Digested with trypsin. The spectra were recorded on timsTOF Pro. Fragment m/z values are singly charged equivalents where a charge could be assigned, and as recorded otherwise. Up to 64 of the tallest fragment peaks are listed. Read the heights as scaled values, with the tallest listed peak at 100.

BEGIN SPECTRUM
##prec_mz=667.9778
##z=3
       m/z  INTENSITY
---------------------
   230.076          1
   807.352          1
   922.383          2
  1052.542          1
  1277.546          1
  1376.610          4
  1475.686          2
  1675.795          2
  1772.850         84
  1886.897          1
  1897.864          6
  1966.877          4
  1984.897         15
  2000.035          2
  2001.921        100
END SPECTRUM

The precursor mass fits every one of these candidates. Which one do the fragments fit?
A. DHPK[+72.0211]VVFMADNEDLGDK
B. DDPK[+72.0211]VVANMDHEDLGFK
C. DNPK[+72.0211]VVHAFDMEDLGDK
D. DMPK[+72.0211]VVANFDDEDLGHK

C; DNPK[+72.0211]VVHAFDMEDLGDK.

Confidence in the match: probable, 90%
Labelled peaks: 230.076 b2 | 807.352 y7 | 922.383 y8 | 1277.546 y11 | 1376.610 y12 | 1475.686 y13 | 1675.795 y14 | 1772.850 y15 | 1886.897 y16 | 2001.921 prec